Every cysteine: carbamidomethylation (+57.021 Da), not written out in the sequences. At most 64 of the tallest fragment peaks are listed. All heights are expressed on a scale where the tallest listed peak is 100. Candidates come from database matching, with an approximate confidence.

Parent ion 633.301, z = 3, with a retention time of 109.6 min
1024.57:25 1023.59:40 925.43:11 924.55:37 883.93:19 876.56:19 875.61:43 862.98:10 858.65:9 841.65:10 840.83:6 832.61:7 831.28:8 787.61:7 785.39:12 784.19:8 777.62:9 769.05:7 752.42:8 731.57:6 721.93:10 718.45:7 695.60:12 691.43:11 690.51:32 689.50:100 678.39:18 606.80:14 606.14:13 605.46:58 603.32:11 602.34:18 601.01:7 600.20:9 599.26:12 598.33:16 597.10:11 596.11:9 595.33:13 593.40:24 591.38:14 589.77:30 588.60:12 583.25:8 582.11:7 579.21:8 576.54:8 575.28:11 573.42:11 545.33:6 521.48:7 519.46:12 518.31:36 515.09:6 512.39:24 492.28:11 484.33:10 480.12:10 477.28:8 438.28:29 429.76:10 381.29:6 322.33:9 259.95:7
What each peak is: 322.33 -> y2 +FR, 518.31 -> y4 +PV, 259.95 -> y4++, 689.50 -> y6 +GN, 875.61 -> y7 +W, 545.33 -> y9++ +DV, 381.29 -> b3 +CGY, 593.40 -> b5 +VL, 924.55 -> b8 +SED, 1023.59 -> b9 +V, 512.39 -> b9++, 605.46 -> b10++ +W, 519.46 -> y4 iso1, 690.51 -> y6 iso1, 876.56 -> y7 iso1, 925.43 -> b8 iso1, 1024.57 -> b9 iso1
Assignment: CGYVLSEDVWGNPVFR (0.99)
Elemental formula: C86H124N22O25S
Calculated mass: 1896.8829 Da
Backbone bonds with an ion: 8 of 15
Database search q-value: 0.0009
Source protein: Long intergenic non-protein coding RNA 954 (LINC00954, A0A8V0XAA5)
Position in protein: 74-89
Organism: Gallus gallus
Residues the ladder does not order: C1-Y3, V4-L5, S6-E7, G11-N12, P13-V14, F15-R16

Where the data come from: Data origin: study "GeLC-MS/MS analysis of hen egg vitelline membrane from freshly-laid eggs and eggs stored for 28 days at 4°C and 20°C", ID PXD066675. The sample material stems from Gallus gallus. Experimental condition: strain: Lohmann Tradition laying hens; material: egg vitelline membrane; time: 28 days storage; treatment: storage at 20 °C. Protease used: trypsin. Analysis was carried out on LTQ Orbitrap Velos. MS2 resolution: low (0.5 m/z tolerance).